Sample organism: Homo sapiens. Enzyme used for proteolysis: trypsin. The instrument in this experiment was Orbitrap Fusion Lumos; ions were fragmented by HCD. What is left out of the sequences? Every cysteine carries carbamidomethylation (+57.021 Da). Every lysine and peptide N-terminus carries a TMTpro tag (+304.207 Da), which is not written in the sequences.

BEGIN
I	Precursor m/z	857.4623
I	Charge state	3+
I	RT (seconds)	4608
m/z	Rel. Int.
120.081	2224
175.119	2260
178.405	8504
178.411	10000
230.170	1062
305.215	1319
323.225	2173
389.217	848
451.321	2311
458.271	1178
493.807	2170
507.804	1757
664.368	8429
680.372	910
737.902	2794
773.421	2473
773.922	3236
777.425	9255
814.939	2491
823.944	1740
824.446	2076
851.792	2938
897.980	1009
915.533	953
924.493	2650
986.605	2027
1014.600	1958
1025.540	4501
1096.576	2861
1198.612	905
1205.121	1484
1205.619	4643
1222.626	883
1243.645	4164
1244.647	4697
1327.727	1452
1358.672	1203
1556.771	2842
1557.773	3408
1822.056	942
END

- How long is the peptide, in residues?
  It has 21 residues.

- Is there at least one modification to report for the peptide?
  Negative.

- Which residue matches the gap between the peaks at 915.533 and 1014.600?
  For a gap of 99.067, the match is valine (V), with residue mass 99.068.

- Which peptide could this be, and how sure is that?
  QRPGATVPTDFATFPSSAFLR, confident

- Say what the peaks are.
  120.081 = F immonium | 175.119 = y1 | 305.215 = cleaved tag | 389.217 = y7^2 | 458.271 = b6^2 | 507.804 = b7^2 | 664.368 = b10^2 | 680.372 = y6 | 737.902 = b11^2 | 773.421 = b12^2 | 773.922 = b12^2 13C | 777.425 = y7 | 814.939 = b13-18^2 | 823.944 = b13^2 | 824.446 = b13^2 13C | 851.792 = parent-17^3 | 915.533 = b6 | 924.493 = y8 | 986.605 = a7 | 1014.600 = b7 | 1025.540 = y9 | 1096.576 = y10 | 1243.645 = y11 | 1244.647 = y11 13C | 1327.727 = b10 | 1358.672 = y12 | 1556.771 = y14 | 1557.773 = y14 13C

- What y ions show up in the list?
  y1, y6, y7, y8, y9, y10, y11, y12 and y14.

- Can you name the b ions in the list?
  b6, b7, b10, b11, b12 and b13.

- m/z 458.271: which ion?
  m/z 458.271 = b6^2; the first 6 residues (QRPGAT), charge 2+.

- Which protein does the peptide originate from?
  Dynactin subunit 1 (DCTN1, Q14203), residues 1213 to 1233.